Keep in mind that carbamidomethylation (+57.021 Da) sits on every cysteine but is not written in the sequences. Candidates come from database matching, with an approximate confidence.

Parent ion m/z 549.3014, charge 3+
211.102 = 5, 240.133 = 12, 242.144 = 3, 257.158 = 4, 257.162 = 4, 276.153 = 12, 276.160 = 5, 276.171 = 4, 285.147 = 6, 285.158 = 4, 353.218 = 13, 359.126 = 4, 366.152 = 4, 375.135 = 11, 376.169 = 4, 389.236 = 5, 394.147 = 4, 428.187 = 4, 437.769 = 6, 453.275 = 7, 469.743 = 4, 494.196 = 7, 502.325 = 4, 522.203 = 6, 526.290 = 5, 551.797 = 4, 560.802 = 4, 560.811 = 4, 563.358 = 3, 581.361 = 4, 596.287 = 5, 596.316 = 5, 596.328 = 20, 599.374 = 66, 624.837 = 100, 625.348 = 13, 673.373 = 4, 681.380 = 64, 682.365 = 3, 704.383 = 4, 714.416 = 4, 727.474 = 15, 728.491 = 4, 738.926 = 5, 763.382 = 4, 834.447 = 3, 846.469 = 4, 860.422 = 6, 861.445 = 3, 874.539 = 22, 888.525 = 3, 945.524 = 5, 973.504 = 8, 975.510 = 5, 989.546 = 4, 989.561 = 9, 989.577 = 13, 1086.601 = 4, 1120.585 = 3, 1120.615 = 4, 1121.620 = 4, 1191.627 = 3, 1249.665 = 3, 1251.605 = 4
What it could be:
1. GNIIGAMDFKPLIEK: 0.99
Modifications: none
Formula: C75H124N18O21S
Precursor mass error: -5.2 ppm
Intensity explained: 63%
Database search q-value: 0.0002
Protein: Uncharacterized protein (NEF87_002070, A0ABY6HQW4)
Organism: Candidatus Lokiarchaeum
Measured neutral mass: 1644.882 Da
Stretches of unproven order: G1-I3, E14-K15
Peak annotations: 276.153 is y2, 389.236 is y3, 502.325 is y4, 599.374 is y5, 727.474 is y6, 874.539 is y7, 437.769 is y7++, 989.561 is y8, 1120.615 is y9, 560.811 is y9++, 1191.627 is y10, 596.328 is y10++, 624.837 is y11++, 681.380 is y12++, 285.158 is b3, 526.290 is b6, 581.361 is y5-H2O, 551.797 is y9-H2O++, 257.162 is a3, 276.171 is FK internal, 375.135 is GAMD internal, 1121.620 is y9 isotope

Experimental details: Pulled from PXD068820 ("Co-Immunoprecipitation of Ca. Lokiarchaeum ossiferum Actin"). The material is from Candidatus Lokiarchaeum ossiferum. The sample: material: formaldehyde-crosslinked cell lysate; treatment: anti-Lokiactin antibody pull-down; extract: immunoprecipitation, on-bead digest. Proteolytic enzyme: trypsin. Acquisition was done on timsTOF HT.